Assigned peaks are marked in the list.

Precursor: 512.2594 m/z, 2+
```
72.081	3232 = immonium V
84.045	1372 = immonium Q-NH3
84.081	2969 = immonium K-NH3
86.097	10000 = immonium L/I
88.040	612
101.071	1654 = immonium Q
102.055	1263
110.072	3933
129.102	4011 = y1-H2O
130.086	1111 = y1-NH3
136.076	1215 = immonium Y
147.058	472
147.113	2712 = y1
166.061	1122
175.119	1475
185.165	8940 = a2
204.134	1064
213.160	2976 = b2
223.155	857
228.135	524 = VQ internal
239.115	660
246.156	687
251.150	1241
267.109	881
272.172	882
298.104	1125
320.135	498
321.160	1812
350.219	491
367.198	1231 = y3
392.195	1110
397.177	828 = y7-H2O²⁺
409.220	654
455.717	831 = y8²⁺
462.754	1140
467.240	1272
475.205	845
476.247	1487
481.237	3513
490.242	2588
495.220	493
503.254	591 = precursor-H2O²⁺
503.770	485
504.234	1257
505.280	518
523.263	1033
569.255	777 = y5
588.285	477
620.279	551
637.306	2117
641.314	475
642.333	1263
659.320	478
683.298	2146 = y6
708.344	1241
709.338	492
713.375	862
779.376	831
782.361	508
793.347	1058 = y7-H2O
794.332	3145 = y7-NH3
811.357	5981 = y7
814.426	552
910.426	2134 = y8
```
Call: IVQNSN[Deamidated]GYK
Confidence in the match: 98%
Also possible: none in contention
Elemental formula: C44H70N12O16

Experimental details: Taxonomy: Homo sapiens. Conditions of this sample: material: glioblastoma cell line cells. Tandem mass spectra were obtained by HCD.